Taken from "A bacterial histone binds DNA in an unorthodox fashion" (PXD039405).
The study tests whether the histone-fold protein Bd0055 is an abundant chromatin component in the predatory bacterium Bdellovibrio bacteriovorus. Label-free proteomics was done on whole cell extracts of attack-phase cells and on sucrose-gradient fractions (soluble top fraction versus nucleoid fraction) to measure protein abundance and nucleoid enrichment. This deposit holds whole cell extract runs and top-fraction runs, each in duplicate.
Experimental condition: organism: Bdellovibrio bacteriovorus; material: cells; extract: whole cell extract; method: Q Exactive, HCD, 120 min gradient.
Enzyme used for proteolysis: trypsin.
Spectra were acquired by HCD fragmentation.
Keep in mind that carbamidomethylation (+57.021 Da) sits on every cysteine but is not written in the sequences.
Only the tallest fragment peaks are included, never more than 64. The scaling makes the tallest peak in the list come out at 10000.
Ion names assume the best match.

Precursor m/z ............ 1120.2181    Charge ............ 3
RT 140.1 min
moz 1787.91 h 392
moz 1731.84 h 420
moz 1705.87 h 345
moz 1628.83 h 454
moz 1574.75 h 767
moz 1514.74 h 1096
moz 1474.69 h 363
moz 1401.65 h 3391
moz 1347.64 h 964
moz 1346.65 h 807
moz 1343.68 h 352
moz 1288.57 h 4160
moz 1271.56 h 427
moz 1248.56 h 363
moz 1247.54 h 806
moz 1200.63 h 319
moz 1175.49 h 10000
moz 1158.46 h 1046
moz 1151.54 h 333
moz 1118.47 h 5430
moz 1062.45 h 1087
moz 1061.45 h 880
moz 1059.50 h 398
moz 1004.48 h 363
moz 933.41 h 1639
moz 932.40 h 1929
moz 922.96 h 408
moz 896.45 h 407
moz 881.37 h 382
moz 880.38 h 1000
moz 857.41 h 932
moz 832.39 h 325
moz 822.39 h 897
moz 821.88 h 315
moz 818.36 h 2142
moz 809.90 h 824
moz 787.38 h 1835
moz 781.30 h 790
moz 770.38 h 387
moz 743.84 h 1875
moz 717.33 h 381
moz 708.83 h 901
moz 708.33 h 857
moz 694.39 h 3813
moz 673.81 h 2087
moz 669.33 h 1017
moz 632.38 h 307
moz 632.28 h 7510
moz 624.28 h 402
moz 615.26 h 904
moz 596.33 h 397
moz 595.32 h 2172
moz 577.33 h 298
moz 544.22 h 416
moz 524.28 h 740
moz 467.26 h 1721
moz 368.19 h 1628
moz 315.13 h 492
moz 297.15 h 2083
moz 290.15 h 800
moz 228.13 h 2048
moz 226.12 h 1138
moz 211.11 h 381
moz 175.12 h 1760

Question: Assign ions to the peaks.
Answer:
175.12 → y1
211.11 → b2-NH3
226.12 → internal-QP
228.13 → b2
290.15 → y2
297.15 → internal-PQA
315.13 → internal-ADQ
368.19 → internal-PQAA
467.26 → internal-PQAAV
524.28 → b5
595.32 → b6
632.28 → y5
694.39 → b7
818.36 → y6
896.45 → b9
932.40 → y7
1059.50 → b10
1061.45 → y8
1062.45 → y8 iso1
1118.47 → y9
1158.46 → y10-NH3
1175.49 → y10
1271.56 → y11-NH3
1288.57 → y11
1401.65 → y12
1474.69 → b14
1514.74 → y13

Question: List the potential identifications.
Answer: VQPQAAVSDYTADQVSALILIGGENWPNMDR
Assignment confidence: 99%

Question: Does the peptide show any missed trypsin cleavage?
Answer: There are none.

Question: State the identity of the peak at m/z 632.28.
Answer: The ion observed at m/z 632.28 is y5. It represents the last 5 residues (PNMDR), charge 1+.

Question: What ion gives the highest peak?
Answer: m/z 1175.49 = y10; the last 10 residues (GGENWPNMDR), charge 1+.